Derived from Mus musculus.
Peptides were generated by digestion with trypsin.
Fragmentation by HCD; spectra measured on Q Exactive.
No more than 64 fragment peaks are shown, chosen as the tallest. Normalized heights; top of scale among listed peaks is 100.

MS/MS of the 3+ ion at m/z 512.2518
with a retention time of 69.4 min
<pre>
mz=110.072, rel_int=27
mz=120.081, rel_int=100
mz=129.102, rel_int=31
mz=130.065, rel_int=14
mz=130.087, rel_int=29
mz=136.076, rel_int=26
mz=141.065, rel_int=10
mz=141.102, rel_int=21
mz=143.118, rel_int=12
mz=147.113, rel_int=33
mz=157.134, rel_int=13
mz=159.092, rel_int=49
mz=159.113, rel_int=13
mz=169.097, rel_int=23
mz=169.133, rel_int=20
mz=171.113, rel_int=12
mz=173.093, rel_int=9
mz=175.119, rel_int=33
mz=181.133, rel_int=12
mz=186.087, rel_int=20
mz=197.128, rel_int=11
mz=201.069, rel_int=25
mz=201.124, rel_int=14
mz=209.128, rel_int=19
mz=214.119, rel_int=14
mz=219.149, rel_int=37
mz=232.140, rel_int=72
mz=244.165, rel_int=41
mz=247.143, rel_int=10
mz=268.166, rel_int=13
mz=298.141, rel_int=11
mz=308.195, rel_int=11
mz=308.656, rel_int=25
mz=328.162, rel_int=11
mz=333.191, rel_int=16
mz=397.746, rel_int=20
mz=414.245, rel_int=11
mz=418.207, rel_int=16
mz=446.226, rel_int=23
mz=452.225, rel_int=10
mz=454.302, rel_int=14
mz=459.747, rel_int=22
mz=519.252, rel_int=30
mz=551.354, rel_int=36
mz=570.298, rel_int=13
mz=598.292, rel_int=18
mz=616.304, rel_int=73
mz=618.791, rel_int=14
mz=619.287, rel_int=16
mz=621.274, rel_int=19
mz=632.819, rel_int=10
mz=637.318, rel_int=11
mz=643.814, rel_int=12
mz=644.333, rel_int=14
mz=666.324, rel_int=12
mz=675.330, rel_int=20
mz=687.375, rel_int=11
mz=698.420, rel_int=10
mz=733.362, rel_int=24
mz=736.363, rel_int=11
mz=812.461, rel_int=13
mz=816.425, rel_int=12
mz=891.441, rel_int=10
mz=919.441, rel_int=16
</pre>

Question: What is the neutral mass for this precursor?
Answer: With 1.00728 as the proton mass, (m/z − 1.00728) × 3 = 1533.734 Da.

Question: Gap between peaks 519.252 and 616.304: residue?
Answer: The interval measures 97.052 and matches proline (P), residue mass 97.053.

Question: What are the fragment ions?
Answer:
136.076 → immonium Y
159.092 → immonium W
175.119 → y1
186.087 → b3
232.140 → y2
308.656 → y6 2+
418.207 → y4
519.252 → y5
570.298 → b6
598.292 → y6-H2O
616.304 → y6
618.791 → y10 2+
619.287 → y10 2+ M+1
621.274 → internal-DRYW
666.324 → y11-H2O 2+
675.330 → y11 2+
733.362 → b7
891.441 → a8
919.441 → b8

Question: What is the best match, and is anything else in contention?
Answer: GGAIDRYWPTADGR, near certain, 99%

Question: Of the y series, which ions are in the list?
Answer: y1, y2, y4, y5, y6, y10 and y11.

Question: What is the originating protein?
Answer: Spermine synthase (Sms, P97355), residues 117 to 130.